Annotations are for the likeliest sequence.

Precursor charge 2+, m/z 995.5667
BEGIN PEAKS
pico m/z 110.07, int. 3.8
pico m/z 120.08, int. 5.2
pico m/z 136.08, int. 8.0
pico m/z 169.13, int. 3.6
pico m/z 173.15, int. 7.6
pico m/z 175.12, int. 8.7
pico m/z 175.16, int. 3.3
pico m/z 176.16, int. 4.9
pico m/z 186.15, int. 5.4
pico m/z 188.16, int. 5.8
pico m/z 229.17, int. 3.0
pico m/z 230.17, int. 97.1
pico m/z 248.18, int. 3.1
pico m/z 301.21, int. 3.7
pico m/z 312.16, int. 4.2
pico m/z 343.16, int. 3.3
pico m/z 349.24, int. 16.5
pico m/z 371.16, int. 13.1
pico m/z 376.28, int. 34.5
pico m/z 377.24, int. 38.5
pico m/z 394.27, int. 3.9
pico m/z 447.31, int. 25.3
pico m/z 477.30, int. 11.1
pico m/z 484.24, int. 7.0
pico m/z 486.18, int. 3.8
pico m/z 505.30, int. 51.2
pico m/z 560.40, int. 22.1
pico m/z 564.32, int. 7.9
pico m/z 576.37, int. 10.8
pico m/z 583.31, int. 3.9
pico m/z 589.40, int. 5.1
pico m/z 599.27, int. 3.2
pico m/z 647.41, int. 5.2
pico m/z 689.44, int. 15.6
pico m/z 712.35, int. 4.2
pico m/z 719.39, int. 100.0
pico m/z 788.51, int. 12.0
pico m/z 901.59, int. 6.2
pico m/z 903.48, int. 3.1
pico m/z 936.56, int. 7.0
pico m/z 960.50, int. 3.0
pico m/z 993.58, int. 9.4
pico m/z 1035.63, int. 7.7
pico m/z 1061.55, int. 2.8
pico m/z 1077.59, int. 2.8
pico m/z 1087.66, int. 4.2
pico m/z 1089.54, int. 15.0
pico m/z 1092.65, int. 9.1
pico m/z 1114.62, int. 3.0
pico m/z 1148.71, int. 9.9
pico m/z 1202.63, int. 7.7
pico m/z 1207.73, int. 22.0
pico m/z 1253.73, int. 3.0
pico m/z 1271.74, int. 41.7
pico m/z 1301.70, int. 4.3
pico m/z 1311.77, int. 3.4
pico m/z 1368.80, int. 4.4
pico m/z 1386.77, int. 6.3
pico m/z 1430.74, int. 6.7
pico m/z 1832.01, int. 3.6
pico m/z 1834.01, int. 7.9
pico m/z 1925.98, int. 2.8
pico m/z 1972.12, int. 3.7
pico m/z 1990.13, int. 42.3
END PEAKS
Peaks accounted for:
376.28,y1 +K(tmt)
447.31,y2 +A
560.40,y3 +L
689.44,y4 +E
788.51,y5 +V
901.59,y6 +I
1087.66,y8 +GE
1271.74,y10 +PS
1386.77,y11 +D
377.24,b1 +(tmt)-F
505.30,b2 +Q
719.39,b4 +VD
903.48,b6 +PS
960.50,b7 +G
1089.54,b8 +E
1202.63,b9 +I
1301.70,b10 +V
1430.74,b11 +E
1253.73,y10-H2O
349.24,a1
477.30,a2
576.37,a3
1061.55,a8
1990.13,precursor
312.16,internal VDP
343.16,internal QVD
371.16,internal PSGE
484.24,internal PSGEI
583.31,internal PSGEIV
120.08,immonium F
230.17,whole tag
ID: (tmt)-FQVDPSGEIVELAK(tmt) [almost certain]
Chemical formula: C85[13C]8H150N18[15N]2O27
Monoisotopic mass: 1989.1188 Da
Precursor error: +0.0 ppm
Matched intensity: 76%
Bonds covered: 12 of 13
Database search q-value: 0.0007
Protein match: MYG1 exonuclease (MYG1, Q9HB07)
Species: Homo sapiens
Measured neutral mass: 1989.119 Da
Residues whose order the peaks leave open: P5-S6

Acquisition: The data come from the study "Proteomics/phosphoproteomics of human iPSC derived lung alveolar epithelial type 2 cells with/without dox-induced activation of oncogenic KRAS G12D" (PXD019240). Sample organism: Homo sapiens. Recorded for this sample: strain: iPSC line with NKX2-1 GFP and SFTPC tdTomato reporters; material: iPSC-derived alveolar epithelial type 2 cells; genotype: doxycycline-inducible KRAS G12D in AAVS1; extract: whole proteome; tmt mix: doxycycline vs vehicle. Proteolysis was carried out with trypsin. These spectra were measured on Q Exactive HF-X. Fragment m/z values are singly charged equivalents where a charge could be assigned, and as recorded otherwise.